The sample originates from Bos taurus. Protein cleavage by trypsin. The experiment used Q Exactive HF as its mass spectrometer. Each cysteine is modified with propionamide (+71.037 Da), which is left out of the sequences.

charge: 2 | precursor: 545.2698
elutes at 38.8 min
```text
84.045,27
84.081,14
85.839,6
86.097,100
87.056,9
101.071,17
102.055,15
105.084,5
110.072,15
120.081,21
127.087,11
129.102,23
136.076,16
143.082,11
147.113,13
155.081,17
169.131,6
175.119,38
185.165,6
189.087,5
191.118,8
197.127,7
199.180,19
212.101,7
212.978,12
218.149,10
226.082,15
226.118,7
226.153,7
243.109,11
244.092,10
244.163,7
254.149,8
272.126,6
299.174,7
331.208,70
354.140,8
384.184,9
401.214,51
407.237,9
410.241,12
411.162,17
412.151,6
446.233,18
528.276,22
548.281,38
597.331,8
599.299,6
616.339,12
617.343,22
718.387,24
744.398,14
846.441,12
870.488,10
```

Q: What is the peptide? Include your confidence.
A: ENQGLFPER
Probability correct: 99%

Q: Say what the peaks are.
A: 175.119 = y1 | 401.214 = y3 | 548.281 = y4 | 718.387 = y6 | 846.441 = y7 | 244.092 = b2 | 384.184 = y3-NH3 | 226.082 = b2-H2O | 354.140 = b3-H2O | 411.162 = b4-H2O | 102.055 = a1 | 243.109 = internal-NQ | 299.174 = internal-QGL | 84.045 = E-H2O immonium | 86.097 = L/I immonium | 87.056 = N immonium | 101.071 = Q immonium | 120.081 = F immonium